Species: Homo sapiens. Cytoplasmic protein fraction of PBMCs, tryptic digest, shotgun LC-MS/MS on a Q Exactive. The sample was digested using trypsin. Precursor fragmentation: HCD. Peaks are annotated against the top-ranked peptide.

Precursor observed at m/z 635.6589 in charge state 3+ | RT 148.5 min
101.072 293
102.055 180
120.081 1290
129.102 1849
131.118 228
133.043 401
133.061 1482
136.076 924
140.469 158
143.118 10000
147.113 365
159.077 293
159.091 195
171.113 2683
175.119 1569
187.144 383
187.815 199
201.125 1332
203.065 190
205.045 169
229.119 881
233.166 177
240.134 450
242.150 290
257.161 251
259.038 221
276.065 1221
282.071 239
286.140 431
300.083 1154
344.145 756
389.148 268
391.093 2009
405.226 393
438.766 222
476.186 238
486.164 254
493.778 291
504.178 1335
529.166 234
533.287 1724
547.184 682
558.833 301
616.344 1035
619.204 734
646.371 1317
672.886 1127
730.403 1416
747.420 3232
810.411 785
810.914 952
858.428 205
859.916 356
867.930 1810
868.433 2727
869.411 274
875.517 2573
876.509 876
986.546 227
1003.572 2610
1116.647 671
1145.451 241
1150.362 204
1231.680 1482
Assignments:
101.072: imm(Q)
133.043: imm(C(cam))
143.118: a2
171.113: b2
175.119: y1
201.125: internal-LD-CO
229.119: internal-LD
242.150: internal-IQ
257.161: y2-NH3
276.065: internal-DC[Carbamidomethyl]
286.140: b3
344.145: internal-DID
389.148: internal-LDC[Carbamidomethyl]
391.093: internal-DC[Carbamidomethyl]D
405.226: y3
493.778: y8-NH3++
504.178: internal-LDC[Carbamidomethyl]D
533.287: y4
558.833: y9++
616.344: y10++
646.371: y5
672.886: y11++
730.403: y12++
747.420: y6
810.411: y13++
810.914: y13++ isotope
867.930: y14++
868.433: y14++ isotope
875.517: y7
986.546: y8-NH3
1003.572: y8
1116.647: y9
1231.680: y10
Candidates:
  GLDC[Carbamidomethyl]DIDIQKTIQMVR [99%]
Matched intensity: 77% | Species: Homo sapiens | Measured neutral mass: 1903.955 Da